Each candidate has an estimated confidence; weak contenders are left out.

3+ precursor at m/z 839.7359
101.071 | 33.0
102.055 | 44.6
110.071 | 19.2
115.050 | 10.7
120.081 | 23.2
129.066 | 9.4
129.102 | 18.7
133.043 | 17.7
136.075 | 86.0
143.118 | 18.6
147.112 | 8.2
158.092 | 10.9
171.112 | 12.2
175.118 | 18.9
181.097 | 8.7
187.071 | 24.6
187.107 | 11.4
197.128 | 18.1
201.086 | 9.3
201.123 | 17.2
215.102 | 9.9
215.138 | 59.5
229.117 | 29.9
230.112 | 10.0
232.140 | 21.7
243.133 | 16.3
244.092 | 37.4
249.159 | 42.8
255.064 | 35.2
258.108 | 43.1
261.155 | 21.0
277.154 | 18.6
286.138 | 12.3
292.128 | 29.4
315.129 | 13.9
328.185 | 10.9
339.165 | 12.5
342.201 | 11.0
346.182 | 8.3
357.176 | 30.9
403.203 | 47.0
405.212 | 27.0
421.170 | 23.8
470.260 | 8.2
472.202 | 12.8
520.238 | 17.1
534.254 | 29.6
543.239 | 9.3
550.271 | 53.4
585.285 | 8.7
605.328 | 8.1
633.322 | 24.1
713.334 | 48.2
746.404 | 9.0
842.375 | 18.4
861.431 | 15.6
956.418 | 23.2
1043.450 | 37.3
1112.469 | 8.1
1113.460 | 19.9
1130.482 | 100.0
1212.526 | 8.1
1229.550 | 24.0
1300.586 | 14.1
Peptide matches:
* IYQEVIDLGGEAVSSNEYFGNGR - 0.99
Formula: C110H165N29O39 | Calculated mass: 2516.1819 Da | Explained intensity: 82% | Backbone bonds with an ion: 18 of 22 | Neutral mass: 2516.186 Da | Order taken from the database: I1-Y2, L8-E11
Matched peaks: 175.12 (y1), 232.14 (y2), 346.18 (y3), 403.20 (y4), 550.27 (y5), 713.33 (y6), 842.38 (y7), 956.42 (y8), 1043.45 (y9), 1130.48 (y10), 1229.55 (y11), 1300.59 (y12), 277.15 (b2), 405.21 (b3), 534.25 (b4), 633.32 (b5), 746.40 (b6), 861.43 (b7), 158.09 (y1-NH3), 1112.47 (y10-H2O), 1113.46 (y10-NH3), 1212.53 (y11-NH3), 249.16 (a2), 605.33 (a5), 115.05 (internal-GG), 143.12 (internal-LG-CO), 171.11 (internal-LG), 187.07 (internal-GE), 187.11 (internal-VS), 201.09 (internal-EA), 201.12 (internal-EV-CO), 229.12 (internal-EV), 230.11 (internal-QE-CO), 244.09 (internal-NE), 258.11 (internal-QE), 286.14 (internal-DLG), 292.13 (internal-YQ), 315.13 (internal-GGEA), 328.19 (internal-VID), 339.17 (internal-QEV-H2O), 342.20 (internal-EVI), 357.18 (internal-QEV), 421.17 (internal-YQE), 470.26 (internal-QEVI), 520.24 (internal-YQEV), 101.07 (imm Q), 102.06 (imm E), 120.08 (imm F), 136.08 (imm Y)

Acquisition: The sample was prepared from Rattus norvegicus. Sample conditions: method: nanoLC-MS/MS, data-dependent acquisition, label-free. Proteins were cut into peptides with trypsin.